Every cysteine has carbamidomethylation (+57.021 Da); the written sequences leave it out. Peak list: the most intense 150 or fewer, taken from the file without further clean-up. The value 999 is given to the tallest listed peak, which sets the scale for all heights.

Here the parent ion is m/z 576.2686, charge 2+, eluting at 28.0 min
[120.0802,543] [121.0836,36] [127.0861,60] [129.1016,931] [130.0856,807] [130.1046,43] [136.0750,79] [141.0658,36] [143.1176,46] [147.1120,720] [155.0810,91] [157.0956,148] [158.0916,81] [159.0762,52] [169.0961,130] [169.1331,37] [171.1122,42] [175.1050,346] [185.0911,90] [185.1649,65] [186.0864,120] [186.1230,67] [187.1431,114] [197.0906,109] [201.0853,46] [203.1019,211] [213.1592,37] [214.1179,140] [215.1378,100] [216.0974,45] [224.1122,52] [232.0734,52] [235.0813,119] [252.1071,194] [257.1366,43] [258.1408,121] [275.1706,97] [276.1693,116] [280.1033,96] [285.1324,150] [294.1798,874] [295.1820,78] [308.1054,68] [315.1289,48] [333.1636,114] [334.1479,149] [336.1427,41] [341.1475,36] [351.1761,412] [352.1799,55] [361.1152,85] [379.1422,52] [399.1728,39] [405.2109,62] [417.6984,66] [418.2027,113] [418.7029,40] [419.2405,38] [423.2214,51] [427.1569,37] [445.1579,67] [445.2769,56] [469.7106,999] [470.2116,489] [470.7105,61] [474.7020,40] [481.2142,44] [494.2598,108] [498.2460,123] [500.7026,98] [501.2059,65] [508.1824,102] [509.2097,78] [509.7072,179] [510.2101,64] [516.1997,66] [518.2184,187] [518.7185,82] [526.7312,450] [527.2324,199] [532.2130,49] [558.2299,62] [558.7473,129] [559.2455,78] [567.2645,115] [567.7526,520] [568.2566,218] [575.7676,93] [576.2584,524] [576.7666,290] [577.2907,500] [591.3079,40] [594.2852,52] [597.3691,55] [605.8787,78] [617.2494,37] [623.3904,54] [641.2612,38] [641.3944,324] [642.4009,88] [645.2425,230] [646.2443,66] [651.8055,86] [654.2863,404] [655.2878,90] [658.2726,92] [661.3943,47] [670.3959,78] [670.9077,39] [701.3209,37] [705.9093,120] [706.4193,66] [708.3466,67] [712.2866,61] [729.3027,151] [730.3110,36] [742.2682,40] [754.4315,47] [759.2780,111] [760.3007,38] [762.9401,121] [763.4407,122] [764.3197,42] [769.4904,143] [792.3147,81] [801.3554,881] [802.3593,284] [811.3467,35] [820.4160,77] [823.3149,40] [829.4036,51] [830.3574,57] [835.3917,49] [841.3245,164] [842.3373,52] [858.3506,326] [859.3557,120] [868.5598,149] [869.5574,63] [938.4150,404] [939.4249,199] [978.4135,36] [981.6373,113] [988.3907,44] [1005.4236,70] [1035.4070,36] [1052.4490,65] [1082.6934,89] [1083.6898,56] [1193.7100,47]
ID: VNHFCAEFK
Posterior probability: 0.99
PTMs: only the fixed ones; Calculated mass: 1150.5230 Da; Error: -0.3 ppm; Explained intensity: 61%; Backbone bonds with an ion: 8 of 8; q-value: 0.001; Protein: Heat shock protein hsp-1 (hsp-1, P09446)
Identified fragments: [(120.0802, "immonium F"), (121.0836, "immonium F iso1"), (129.1016, "y1-18"), (130.0856, "y1-17"), (130.1046, "y1-18 iso1"), (147.1120, "y1"), (186.1230, "a2"), (197.0906, "b2-17"), (201.0853, "int AE"), (214.1179, "b2"), (224.1122, "int NH-28"), (232.0734, "int CA"), (252.1071, "int NH"), (257.1366, "int HF-28"), (276.1693, "y2-18"), (285.1324, "int HF"), (294.1798, "y2"), (295.1820, "y2 iso1"), (308.1054, "int FC"), (333.1636, "b3-18"), (334.1479, "b3-17"), (351.1761, "b3"), (352.1799, "b3 iso1"), (361.1152, "int CAE"), (379.1422, "int FCA"), (399.1728, "int NHF"), (405.2109, "y3-18"), (423.2214, "y3"), (469.7106, "y7^2"), (470.2116, "y7^2 iso1"), (470.7105, "y7^2 iso2"), (481.2142, "b4-17"), (494.2598, "y4"), (498.2460, "b4"), (508.1824, "int FCAE"), (516.1997, "int HFCA"), (518.2184, "y8-17^2"), (518.7185, "y8-17^2 iso1"), (526.7312, "y8^2"), (527.2324, "y8^2 iso1"), (567.2645, "parent-18^2"), (567.7526, "parent-17^2"), (568.2566, "parent-17^2 iso1"), (654.2863, "y5"), (655.2878, "y5 iso1"), (658.2726, "b5"), (712.2866, "b6-17"), (729.3027, "b6"), (730.3110, "b6 iso1"), (801.3554, "y6"), (802.3593, "y6 iso1"), (830.3574, "a7"), (841.3245, "b7-17"), (858.3506, "b7"), (859.3557, "b7 iso1"), (938.4150, "y7"), (939.4249, "y7 iso1"), (988.3907, "b8-17"), (1005.4236, "b8"), (1052.4490, "y8")]

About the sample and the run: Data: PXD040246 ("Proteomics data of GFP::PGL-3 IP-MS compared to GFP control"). Species of origin: Caenorhabditis elegans. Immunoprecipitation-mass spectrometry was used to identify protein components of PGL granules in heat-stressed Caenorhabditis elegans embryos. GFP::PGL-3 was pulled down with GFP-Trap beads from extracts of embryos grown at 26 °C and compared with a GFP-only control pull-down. Sample conditions: material: embryos; treatment: heat stress (26 °C); extract: GFP-Trap immunoprecipitation. Protein digestion was performed with trypsin. Fragmentation by HCD; spectra measured on Orbitrap Exploris 480.